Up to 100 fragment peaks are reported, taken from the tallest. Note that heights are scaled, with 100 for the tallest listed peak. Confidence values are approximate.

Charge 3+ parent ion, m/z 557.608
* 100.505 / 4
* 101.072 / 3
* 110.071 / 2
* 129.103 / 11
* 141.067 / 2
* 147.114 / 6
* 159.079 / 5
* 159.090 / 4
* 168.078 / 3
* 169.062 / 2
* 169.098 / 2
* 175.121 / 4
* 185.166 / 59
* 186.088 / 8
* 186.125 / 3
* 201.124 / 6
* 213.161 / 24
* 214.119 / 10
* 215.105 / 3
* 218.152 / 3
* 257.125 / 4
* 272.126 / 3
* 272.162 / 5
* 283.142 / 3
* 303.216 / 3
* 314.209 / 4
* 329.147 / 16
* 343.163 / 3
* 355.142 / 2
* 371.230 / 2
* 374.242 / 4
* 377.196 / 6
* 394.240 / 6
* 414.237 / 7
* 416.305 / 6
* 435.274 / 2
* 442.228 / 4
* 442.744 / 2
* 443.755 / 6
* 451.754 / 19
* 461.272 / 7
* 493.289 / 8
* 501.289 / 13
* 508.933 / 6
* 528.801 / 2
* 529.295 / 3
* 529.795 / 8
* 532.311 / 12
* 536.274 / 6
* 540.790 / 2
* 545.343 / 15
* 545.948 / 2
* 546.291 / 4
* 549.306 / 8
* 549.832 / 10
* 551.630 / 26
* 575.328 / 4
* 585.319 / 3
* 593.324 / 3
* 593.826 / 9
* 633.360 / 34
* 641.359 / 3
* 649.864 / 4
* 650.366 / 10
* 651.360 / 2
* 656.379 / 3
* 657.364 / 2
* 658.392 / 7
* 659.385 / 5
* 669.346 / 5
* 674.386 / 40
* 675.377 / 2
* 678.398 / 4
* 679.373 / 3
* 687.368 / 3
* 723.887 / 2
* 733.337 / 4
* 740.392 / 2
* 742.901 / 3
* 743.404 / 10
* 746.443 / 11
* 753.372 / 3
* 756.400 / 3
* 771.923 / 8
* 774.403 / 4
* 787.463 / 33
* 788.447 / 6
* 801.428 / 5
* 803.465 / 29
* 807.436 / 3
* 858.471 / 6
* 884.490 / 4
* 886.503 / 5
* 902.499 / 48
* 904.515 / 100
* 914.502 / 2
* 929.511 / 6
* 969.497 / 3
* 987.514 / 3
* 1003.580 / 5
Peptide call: RVESM[Oxidation]NMEDKIFR (fair, 65%); else RVESMNM[Oxidation]EDKIFR (speculative, 25%)
Source protein: Transcription termination/antitermination protein NusG (nusG, A0A8S0W1Y4)
Taxon: Acididesulfobacillus acetoxydans
Fragment annotation under the best match: 175.121: y1 | 435.274: y3 | 536.274: p-CH4SO+++ | 678.398: y5 | 733.337: b6 | 807.436: y6
Probable co-eluting peptide: GGVDLEELRK (2+), giving 147.114: y1 | 214.119: b3 | 303.216: y2 | 329.147: b4 | 545.343: y4 | 674.386: y5 | 902.499: y7

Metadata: The sample originates from Acididesulfobacillus acetoxydans. Sample conditions: strain: DSM 29876; material: cells; medium: anoxic basal medium with glycerol and yeast extract; time: mid-exponential phase; treatment: sulfate as electron acceptor (20 mM sulfate). For digestion, trypsin was used. Instrument used: Orbitrap Exploris 480. Fragmentation used: HCD.